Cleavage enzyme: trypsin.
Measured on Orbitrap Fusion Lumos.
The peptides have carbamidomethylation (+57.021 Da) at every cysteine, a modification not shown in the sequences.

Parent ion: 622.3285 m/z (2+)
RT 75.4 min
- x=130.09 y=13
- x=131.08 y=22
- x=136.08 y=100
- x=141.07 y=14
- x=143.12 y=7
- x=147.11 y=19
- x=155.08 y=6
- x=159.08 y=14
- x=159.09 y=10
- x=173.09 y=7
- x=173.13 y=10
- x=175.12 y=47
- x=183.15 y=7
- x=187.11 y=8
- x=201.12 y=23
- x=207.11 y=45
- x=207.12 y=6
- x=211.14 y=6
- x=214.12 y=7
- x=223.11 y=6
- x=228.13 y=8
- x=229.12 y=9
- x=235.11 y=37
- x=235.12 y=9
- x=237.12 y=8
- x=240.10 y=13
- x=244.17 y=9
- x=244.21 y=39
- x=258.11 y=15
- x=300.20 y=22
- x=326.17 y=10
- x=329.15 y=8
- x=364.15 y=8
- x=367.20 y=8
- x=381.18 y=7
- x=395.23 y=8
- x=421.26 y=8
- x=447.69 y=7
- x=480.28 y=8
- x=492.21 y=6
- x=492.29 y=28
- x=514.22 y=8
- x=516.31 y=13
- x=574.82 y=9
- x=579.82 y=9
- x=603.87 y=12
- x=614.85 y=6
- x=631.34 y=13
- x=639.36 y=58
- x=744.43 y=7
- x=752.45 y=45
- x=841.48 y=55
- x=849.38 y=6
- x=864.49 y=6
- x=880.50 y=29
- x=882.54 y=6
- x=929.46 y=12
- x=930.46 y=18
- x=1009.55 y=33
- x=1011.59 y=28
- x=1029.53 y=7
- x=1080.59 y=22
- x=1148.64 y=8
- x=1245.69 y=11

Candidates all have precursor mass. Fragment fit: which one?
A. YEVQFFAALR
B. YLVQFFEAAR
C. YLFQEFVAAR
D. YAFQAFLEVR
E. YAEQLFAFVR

E, YAEQLFAFVR.

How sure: 99%
Fragment ions:
136.08,Imm-Y
175.12,y1
207.11,a2
235.11,b2
240.10,internal EQ-H2O
258.11,internal EQ
329.15,internal AEQ
364.15,b3
421.26,y3
492.21,b4
492.29,y4
639.36,y5
752.45,y6
880.50,y7
1009.55,y8
1080.59,y9
Probable co-eluting peptide: GTEDFAPHGIPLDLLDR/3 at m/z 622.65, with b2 159.08, y4 516.31, y5 631.34, y6 744.43, y7 841.48, y9 1011.59, y10 1148.64, y11 1245.69